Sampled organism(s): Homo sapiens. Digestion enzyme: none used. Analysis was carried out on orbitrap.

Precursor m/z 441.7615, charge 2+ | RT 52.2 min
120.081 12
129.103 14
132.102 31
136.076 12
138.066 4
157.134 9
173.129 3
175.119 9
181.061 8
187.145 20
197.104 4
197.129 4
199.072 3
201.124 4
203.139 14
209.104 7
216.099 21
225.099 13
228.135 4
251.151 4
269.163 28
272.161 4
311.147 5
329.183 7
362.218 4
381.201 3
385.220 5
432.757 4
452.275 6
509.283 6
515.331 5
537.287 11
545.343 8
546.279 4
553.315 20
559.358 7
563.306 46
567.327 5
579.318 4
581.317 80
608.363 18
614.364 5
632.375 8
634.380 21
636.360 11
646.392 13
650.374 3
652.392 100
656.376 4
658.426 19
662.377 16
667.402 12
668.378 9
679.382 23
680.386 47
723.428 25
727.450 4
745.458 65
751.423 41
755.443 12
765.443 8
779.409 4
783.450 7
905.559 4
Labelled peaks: 132.10 = y1; 173.13 = int. VT-CO; 197.10 = a2; 201.12 = int. VT; 203.14 = y2; 225.10 = b2; 272.16 = int. TVA; 381.20 = b3; 432.76 = prec-H2O++; 563.31 = b5-H2O; 581.32 = b5; 652.39 = a6; 658.43 = y6; 662.38 = b6-H2O; 680.39 = b6; 723.43 = a7; 727.45 = y7-H2O; 745.46 = y7; 751.42 = b7
Sequence: HSRVTVAI (confident, 99%)
Modifications: none
Formula: C38H67N13O11
Intensity explained: 56%
Species: Homo sapiens
Observed mass: 881.508 Da
Residues the ladder does not order: V4-T5